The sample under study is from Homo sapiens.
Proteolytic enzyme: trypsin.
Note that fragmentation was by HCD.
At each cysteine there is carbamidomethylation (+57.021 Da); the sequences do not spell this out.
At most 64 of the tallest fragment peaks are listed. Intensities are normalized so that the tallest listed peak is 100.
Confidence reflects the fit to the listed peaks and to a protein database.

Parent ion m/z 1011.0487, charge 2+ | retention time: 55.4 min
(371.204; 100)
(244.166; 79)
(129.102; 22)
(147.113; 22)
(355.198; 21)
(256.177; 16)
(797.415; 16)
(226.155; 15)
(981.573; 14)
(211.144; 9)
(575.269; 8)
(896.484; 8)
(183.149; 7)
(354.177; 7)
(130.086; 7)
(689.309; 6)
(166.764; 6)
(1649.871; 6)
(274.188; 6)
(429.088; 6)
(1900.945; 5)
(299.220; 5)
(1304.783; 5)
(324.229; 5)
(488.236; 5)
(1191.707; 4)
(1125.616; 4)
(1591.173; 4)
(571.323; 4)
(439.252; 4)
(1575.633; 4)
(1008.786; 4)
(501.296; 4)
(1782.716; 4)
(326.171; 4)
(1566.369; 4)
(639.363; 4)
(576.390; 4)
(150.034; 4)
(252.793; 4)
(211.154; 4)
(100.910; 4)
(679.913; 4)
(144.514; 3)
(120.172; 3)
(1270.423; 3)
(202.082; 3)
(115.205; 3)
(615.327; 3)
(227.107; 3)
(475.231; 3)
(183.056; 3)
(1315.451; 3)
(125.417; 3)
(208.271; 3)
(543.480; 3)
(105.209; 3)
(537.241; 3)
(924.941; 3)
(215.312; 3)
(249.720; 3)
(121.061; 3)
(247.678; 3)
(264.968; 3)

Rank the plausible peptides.
RVN[Deamidated]SLPEVLPILNSDEPK 0.99

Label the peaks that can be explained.
129.102 (y1-H2O); 130.086 (y1-NH3); 147.113 (y1); 183.149 (LP-CO internal); 202.082 (NS internal); 211.144 (LP internal); 226.155 (y2-H2O); 244.166 (y2); 256.177 (b2); 324.229 (LPI internal); 326.171 (PEV internal); 354.177 (b3-NH3); 355.198 (y3-H2O); 371.204 (b3); 439.252 (LPEV internal); 488.236 (y4); 571.323 (b5); 575.269 (y5); 689.309 (y6); 797.415 (b7); 896.484 (b8); 1125.616 (y10)

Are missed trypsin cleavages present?
Missed cleavage count: 1; located after R1.

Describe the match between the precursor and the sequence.
The error is -0.6 ppm relative to the theoretical m/z of 1011.0493.